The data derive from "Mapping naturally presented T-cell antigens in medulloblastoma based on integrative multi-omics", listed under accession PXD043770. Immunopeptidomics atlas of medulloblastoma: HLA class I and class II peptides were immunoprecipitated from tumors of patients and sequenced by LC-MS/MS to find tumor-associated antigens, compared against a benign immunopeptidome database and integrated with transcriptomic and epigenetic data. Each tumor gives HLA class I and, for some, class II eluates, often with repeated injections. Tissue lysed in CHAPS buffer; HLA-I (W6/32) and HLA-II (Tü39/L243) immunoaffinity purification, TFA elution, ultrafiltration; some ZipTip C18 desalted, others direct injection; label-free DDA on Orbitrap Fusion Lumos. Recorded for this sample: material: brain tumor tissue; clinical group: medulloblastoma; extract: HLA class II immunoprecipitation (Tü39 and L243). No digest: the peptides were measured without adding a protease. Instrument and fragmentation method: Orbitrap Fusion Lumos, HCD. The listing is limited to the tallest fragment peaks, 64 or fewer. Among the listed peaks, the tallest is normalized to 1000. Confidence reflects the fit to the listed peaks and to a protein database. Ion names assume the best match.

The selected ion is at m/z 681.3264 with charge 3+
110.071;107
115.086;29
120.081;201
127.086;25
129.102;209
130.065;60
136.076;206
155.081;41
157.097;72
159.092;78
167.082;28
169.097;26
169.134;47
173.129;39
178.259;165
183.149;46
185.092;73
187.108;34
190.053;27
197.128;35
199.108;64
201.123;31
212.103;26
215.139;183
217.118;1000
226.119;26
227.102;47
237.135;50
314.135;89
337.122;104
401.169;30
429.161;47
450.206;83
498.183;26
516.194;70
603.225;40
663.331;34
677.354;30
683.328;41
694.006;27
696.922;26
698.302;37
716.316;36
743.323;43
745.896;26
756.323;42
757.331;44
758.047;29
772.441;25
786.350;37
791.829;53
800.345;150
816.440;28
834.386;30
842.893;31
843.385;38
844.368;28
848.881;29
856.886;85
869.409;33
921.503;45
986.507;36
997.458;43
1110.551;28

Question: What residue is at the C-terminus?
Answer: The residue is threonine (T).

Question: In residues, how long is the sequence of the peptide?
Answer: Number of residues: 18.

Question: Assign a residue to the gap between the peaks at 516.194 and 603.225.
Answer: Delta = 87.031; match: serine (S) (residue mass 87.032).

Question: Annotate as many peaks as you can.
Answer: [(110.07, "immonium H"), (120.08, "immonium F"), (157.10, "a2"), (159.09, "immonium W"), (167.08, "b2-H2O"), (173.13, "internal-SI-CO"), (185.09, "b2"), (199.11, "y2-H2O"), (201.12, "internal-SI"), (217.12, "y2"), (227.10, "internal-PE"), (314.14, "b3"), (401.17, "b4"), (429.16, "internal-PESD"), (498.18, "b5-H2O"), (516.19, "b5"), (603.23, "b6"), (698.30, "b7-H2O"), (716.32, "b7"), (743.32, "b13 2+"), (791.83, "b14-NH3 2+"), (800.35, "b14 2+"), (844.37, "b8"), (856.89, "b15 2+")]

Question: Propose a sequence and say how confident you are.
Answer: SPESDSIQWFHNGNLIPT, probability 99%

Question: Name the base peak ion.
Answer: m/z 217.118 corresponds to y2, i.e. the last 2 residues (PT), charge 1+.

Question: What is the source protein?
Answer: Low affinity immunoglobulin gamma Fc region receptor II-a (FCGR2A, P12318), residues 67 to 84; number of other genes with the same peptide: 2.

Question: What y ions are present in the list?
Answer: y2.

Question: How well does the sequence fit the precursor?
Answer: The m/z calculates to 681.3253, so the error is +1.6 ppm.